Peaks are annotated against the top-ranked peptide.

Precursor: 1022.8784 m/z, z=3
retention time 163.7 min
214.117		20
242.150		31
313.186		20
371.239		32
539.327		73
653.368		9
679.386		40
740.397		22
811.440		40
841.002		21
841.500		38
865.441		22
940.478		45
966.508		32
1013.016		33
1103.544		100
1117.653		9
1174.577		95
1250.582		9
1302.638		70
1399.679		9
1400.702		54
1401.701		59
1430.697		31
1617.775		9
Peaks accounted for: y3 at 371.239; y5 at 539.327; y6 at 653.368; y7 at 740.397; y8 at 811.440; y9 at 940.478; y10 at 1103.544; y11 at 1174.577; y12 at 1302.638; y13 at 1430.697; internal LQ at 242.150
Rank 1: IEKPVKVVDNTLQTAQQAYEASNPAPVR, probability 0.90
Mods: none
Chemical formula: C134H220N38O44
Theoretical neutral mass: 3065.6146 Da
Mass error: -0.4 ppm
Explained intensity: 59%
Cleavages seen: 10 of 27
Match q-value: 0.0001
From protein: Cell division protein FtsZ (ftsZ, Q59692)
Organism: Pseudomonas putida
Measured neutral mass: 3065.613 Da

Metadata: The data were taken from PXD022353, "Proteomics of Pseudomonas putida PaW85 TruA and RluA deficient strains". Derived from Pseudomonas putida KT2440. Sample details: strain: PaW85 (KT2440 isogenic); material: whole cells; genotype: truA deletion; medium: M9 glucose + casamino acids; time: mid-log phase. The peptides result from digestion with trypsin. The instrument used was LTQ Orbitrap XL.